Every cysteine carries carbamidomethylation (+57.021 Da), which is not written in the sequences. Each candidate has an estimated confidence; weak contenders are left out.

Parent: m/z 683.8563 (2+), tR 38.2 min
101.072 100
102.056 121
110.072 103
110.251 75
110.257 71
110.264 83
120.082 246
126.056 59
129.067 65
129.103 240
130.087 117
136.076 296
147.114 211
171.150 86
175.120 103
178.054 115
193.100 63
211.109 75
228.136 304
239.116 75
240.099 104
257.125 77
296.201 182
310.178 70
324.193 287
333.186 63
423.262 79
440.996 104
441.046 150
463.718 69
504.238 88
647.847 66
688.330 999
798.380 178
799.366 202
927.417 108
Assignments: y1 147.114, y7 688.330, b3 324.193, b4 423.262, y1-18 129.103, y1-17 130.087, y8-18 798.380, y8-17 799.366, y9-17 927.417, y9-18^2 463.718, a3 296.201, internal VQ 228.136, internal QQ 257.125, Imm-Q 101.072, Imm-E 102.056
Likeliest peptide: (-17.03)-QLVVQQPSGGNEK [0.90]
Modifications: cyclisation to pyroglutamate on the N-terminus; Chemical formula: C58H95N17O21; Precursor mass error: +6.7 ppm; Intensity explained: 60%; Cleavages seen: 4 of 12; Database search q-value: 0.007

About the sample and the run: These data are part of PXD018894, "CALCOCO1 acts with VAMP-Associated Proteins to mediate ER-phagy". Taxonomy: Homo sapiens. The sample: strain: Flp-In T-REx HEK293; material: cell lysate; genotype: stable expression of EGFP-CALCOCO1; treatment: bait: EGFP-CALCOCO1; extract: GFP immunoprecipitate. Proteins were cut into peptides with trypsin. Instrument: Q Exactive (fragmentation by HCD).